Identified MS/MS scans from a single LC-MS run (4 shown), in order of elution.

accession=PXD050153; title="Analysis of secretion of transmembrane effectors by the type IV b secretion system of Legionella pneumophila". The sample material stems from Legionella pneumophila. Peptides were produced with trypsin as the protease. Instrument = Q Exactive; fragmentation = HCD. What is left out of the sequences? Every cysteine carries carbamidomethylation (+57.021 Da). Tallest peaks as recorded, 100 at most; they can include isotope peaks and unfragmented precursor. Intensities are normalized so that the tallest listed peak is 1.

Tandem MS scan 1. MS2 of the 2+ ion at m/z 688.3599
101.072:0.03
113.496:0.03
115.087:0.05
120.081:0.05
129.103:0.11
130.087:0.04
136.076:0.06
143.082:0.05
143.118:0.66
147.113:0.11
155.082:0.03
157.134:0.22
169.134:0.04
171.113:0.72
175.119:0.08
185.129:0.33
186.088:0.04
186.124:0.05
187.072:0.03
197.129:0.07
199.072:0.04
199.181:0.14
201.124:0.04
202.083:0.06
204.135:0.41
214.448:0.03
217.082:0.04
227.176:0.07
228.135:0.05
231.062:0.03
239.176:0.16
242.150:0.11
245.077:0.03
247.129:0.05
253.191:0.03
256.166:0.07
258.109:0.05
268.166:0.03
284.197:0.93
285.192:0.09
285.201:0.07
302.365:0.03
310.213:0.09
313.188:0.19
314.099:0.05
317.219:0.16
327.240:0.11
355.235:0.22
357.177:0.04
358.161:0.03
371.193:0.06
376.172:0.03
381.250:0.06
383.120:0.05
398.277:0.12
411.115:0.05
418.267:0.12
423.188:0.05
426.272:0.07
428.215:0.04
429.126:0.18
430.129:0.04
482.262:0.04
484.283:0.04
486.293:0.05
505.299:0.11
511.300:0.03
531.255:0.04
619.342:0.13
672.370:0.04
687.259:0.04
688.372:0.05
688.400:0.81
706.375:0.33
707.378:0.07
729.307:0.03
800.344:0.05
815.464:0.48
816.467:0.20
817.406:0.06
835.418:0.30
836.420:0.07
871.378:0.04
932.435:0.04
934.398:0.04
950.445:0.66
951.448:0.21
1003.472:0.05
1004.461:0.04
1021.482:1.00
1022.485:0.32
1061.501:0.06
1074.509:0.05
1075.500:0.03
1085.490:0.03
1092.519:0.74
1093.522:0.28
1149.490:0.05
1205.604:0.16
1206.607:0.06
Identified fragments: 147.113 y1, 204.135 y2, 317.219 y3, 418.267 y4, 505.299 y5, 619.342 y6, 706.375 y7, 835.418 y8, 950.445 y9, 1021.482 y10, 1092.519 y11, 1205.604 y12, 171.113 b2, 284.197 b3, 355.235 b4, 426.272 b5, 129.103 y1-H2O, 130.087 y1-NH3, 186.124 y2-H2O, 817.406 y8-H2O, 932.435 y9-H2O, 1003.472 y10-H2O, 1004.461 y10-NH3, 1074.509 y11-H2O, 143.118 a2, 327.240 a4, 398.277 a5, 115.087 AA-CO internal, 143.082 AA internal, 157.134 LA-CO internal, 185.129 LA internal, 187.072 AD internal, 199.072 ES-H2O internal, 199.181 IL-CO internal, 202.083 SN internal, 217.082 ES internal, 227.176 IL internal, 245.077 DE internal, 256.166 LAA internal, 258.109 AAD internal, 371.193 LAAD internal, 285.201 b3 M+1, 707.378 y7 M+1, 836.420 y8 M+1, 951.448 y9 M+1, 1022.485 y10 M+1, 1093.522 y11 M+1, 1206.607 y12 M+1
Candidate: GILAADESNSTIGK (0.99)
Theoretical neutral mass: 1374.6991 Da; Precursor neutral mass: 1374.705 Da

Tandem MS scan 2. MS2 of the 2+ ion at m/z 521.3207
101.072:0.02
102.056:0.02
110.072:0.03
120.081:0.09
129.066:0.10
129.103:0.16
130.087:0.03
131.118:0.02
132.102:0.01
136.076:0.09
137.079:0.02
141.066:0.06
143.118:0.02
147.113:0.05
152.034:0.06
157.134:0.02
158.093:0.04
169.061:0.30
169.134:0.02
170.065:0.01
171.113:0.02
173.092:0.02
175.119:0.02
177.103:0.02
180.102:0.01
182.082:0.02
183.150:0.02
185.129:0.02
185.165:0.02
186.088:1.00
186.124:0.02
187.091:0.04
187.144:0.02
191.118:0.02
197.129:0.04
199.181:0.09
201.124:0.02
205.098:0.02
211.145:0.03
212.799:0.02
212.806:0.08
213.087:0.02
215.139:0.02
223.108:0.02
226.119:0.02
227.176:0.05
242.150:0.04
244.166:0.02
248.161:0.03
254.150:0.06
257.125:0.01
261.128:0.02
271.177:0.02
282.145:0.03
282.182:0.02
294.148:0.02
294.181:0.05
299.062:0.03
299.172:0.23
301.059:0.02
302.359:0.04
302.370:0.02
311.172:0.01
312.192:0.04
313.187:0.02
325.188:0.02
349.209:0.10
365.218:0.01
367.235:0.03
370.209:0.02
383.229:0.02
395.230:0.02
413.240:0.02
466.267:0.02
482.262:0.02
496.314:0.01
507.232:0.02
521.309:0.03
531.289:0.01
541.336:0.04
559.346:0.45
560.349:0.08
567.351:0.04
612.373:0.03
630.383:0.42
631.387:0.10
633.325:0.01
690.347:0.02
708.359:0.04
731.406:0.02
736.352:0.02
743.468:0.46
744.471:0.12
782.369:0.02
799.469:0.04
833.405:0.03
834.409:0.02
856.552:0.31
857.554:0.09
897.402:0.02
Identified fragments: 147.113 y1, 248.161 y2, 349.209 y3, 559.346 y5, 630.383 y6, 743.468 y7, 856.552 y8, 186.088 b2, 299.172 b3, 129.103 y1-H2O, 130.087 y1-NH3, 541.336 y5-H2O, 612.373 y6-H2O, 169.061 b2-NH3, 282.145 b3-NH3, 395.230 b4-NH3, 466.267 b5-NH3, 158.093 a2, 271.177 a3, 157.134 IA-CO internal, 183.150 PL-CO internal, 185.129 IA internal, 187.144 LT-CO internal, 197.129 LT-H2O internal, 199.181 II-CO internal, 211.145 PL internal, 215.139 LT internal, 227.176 II internal, 242.150 QI internal, 282.182 IAP internal, 294.181 PLT-H2O internal, 312.192 PLT internal, 383.229 APLT internal, 413.240 PLTT internal, 101.072 imm(Q), 170.065 b2-NH3 M+1, 187.091 b2 M+1, 560.349 y5 M+1, 631.387 y6 M+1, 744.471 y7 M+1, 857.554 y8 M+1
Candidate: GQIIAPLTTK (0.99)
Theoretical neutral mass: 1040.6230 Da; Precursor neutral mass: 1040.627 Da

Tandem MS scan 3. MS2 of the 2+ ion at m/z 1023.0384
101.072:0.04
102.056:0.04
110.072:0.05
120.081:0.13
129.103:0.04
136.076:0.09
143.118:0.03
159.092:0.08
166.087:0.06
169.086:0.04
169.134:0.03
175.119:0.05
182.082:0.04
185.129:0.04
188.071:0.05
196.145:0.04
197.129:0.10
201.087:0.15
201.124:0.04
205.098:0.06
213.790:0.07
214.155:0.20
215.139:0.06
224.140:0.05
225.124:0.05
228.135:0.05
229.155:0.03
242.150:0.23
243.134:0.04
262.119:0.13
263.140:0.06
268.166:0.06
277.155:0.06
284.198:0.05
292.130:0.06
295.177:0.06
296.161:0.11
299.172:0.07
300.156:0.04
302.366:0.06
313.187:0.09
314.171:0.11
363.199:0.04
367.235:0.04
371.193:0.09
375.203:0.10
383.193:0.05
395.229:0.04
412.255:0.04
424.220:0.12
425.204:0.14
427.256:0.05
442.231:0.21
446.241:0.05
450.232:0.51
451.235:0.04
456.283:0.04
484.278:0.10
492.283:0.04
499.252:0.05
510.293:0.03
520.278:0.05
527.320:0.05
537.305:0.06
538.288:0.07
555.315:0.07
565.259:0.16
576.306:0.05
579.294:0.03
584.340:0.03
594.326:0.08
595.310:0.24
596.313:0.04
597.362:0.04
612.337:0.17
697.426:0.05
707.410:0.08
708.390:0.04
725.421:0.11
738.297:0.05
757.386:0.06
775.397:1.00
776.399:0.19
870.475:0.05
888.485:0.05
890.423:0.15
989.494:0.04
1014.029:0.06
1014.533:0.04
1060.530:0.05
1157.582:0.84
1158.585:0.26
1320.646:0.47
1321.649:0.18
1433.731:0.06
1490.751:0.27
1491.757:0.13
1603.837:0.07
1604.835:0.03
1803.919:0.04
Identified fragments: 175.119 y1, 363.199 y3, 450.232 y4, 565.259 y5, 775.397 y7, 890.423 y8, 989.494 y9, 1060.530 y10, 1157.582 y11, 579.294 y11++, 1320.646 y12, 1433.731 y13, 1490.751 y14, 1603.837 y15, 1803.919 y17, 242.150 b2, 313.187 b3, 442.231 b4, 555.315 b5, 612.337 b6, 725.421 b7, 888.485 b8, 757.386 y7-H2O, 224.140 b2-H2O, 225.124 b2-NH3, 295.177 b3-H2O, 296.161 b3-NH3, 424.220 b4-H2O, 425.204 b4-NH3, 537.305 b5-H2O, 538.288 b5-NH3, 594.326 b6-H2O, 595.310 b6-NH3, 707.410 b7-H2O, 708.390 b7-NH3, 870.475 b8-H2O, 101.072 a1, 214.155 a2, 527.320 a5, 584.340 a6, 697.426 a7, 1014.029 p-H2O++, 185.129 IA internal, 201.087 AE internal, 215.139 EL-CO internal, 243.134 EL internal, 268.166 PAV internal, 277.155 IY internal, 284.198 LGI internal, 300.156 ELG internal, 314.171 IAE internal, 371.193 AELG internal, 383.193 PAVD internal, 427.256 IAEL internal, 102.056 imm(E), 136.076 imm(Y), 451.235 y4 M+1, 596.313 b6-NH3 M+1, 776.399 y7 M+1, 1014.533 p-H2O++ M+1, 1158.585 y11 M+1, 1321.649 y12 M+1, 1491.757 y14 M+1, 1604.835 y15 M+1
Candidate: QIAELGIYPAVDPLDSTSR (0.99)
Theoretical neutral mass: 2044.0477 Da; Species: Legionella pneumophila; Precursor neutral mass: 2044.062 Da

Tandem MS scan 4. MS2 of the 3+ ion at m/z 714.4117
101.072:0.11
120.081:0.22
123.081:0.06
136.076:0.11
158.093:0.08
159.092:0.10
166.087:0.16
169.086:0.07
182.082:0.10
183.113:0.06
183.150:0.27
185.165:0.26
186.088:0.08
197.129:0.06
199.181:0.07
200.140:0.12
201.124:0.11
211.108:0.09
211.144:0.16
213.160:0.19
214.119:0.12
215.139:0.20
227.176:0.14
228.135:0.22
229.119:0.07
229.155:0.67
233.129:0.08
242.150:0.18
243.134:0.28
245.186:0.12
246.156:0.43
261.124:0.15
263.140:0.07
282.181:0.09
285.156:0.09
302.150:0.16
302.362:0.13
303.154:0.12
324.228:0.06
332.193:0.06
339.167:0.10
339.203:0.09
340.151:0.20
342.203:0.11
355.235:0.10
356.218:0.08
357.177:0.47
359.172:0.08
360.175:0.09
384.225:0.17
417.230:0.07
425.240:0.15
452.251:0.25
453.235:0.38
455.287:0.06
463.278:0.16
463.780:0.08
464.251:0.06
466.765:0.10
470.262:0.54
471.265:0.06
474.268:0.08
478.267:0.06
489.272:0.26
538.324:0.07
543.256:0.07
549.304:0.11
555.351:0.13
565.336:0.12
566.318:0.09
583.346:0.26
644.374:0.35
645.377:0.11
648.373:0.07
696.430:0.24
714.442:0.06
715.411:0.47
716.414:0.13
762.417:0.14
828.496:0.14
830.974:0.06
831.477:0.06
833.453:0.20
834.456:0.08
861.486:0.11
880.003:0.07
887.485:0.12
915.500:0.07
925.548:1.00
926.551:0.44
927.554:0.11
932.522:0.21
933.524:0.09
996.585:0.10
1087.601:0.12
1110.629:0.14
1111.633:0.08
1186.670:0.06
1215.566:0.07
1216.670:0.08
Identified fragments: 246.156 y2, 474.268 y4, 644.374 y6, 828.496 y8, 925.548 y9, 463.278 y9++, 996.585 y10, 1110.629 y11, 830.974 y17++, 213.160 b2, 384.225 b4, 762.417 b8, 861.486 b9, 932.522 b10, 1216.670 b13, 158.093 y1-NH3, 464.251 b5-NH3, 915.500 b10-NH3, 185.165 a2, 242.150 IAG internal, 282.181 API internal, 285.156 AVN internal, 339.203 PIAG internal, 342.203 IID internal, 355.235 IAGI internal, 452.251 PPSVA internal, 478.267 PPPSV internal, 549.304 PPPSVA internal, 463.780 y9++ M+1, 645.377 y6 M+1, 831.477 y17++ M+1, 926.551 y9 M+1, 927.554 y9 M+2, 933.524 b10 M+1, 1111.633 y11 M+1
Candidate: LVGNPPPSVAVNAPIAGIIDAR (0.99)
Theoretical neutral mass: 2140.2004 Da; Precursor neutral mass: 2140.213 Da